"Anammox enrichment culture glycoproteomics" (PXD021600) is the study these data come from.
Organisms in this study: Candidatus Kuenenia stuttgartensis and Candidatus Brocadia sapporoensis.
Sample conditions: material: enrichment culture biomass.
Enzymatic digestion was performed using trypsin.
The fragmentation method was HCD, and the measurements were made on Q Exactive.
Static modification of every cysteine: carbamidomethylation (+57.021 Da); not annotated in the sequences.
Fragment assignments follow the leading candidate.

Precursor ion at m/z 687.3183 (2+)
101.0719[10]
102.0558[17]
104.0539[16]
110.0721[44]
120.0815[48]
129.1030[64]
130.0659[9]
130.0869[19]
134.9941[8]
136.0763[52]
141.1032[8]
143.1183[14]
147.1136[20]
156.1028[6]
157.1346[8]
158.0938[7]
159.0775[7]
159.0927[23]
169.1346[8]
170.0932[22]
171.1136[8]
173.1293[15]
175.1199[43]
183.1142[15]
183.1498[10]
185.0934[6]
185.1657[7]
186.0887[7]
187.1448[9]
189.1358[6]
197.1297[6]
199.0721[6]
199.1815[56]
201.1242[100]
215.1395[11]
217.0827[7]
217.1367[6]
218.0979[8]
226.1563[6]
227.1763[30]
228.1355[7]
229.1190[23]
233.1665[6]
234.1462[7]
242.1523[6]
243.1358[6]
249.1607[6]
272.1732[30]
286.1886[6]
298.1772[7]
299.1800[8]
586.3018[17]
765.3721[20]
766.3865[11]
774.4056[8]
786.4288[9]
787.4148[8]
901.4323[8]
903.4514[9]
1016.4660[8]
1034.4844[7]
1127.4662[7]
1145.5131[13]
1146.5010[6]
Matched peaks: y1 = 189.1358, y4 = 586.3018, y6 = 786.4288, y7 = 901.4323, y8 = 1016.4660, y9 = 1145.5131, b2 = 229.1190, a2 = 201.1242, E immonium = 102.0558, F immonium = 120.0815, Y immonium = 136.0763
Candidate peptides:
* DIEDDTVSFYR[Methyl] 0.50
* other 0.50